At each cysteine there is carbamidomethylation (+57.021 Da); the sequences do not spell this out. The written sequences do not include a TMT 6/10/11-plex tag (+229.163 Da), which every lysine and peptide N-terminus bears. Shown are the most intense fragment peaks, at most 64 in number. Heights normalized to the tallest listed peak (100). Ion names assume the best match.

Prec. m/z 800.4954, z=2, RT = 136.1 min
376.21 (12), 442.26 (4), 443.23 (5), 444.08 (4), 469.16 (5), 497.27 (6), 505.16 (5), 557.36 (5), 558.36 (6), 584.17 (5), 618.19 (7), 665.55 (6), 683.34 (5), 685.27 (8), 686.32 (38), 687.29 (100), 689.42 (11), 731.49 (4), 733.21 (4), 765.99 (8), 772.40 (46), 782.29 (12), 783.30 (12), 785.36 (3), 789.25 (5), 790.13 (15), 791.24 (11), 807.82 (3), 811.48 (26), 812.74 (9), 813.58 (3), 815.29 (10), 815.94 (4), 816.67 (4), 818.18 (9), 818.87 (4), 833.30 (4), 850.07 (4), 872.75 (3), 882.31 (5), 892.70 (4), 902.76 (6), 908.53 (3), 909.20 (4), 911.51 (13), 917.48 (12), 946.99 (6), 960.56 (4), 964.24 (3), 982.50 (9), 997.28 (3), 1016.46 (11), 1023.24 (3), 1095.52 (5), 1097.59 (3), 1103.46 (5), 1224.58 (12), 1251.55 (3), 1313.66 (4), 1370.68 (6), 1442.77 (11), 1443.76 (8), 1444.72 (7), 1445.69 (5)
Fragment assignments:
376.21: y1
505.16: y2
618.19: y3
689.42: y4
818.18: y5
917.48: y6
1016.46: y7
1103.46: y8
1313.66: y10
497.27: b3
584.17: b4
683.34: b5
782.29: b6
911.51: b7
982.50: b8
1095.52: b9
1224.58: b10
469.16: a3
Possible peptides:
1) GPLSVVEAIEK 0.90
Elemental formula: C67[13C]8H128N14[15N]2O21
Explained intensity: 25%
Cleavages seen: 9 of 10
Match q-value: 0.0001
Protein match: Microtubule-actin cross-linking factor 1, isoforms 1/2/3/4/5 (MACF1, Q9UPN3)
Protein positions: 1635-1645
Taxon: Homo sapiens
Measured neutral mass: 1598.976 Da
Residues whose order the peaks leave open: P2-L3

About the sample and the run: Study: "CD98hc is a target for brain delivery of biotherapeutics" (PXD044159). Derived from Homo sapiens. Enzymatic digestion was performed using trypsin. MS2 spectra: CID, acquired on Orbitrap Fusion. MS2 resolution: low (0.5 m/z tolerance).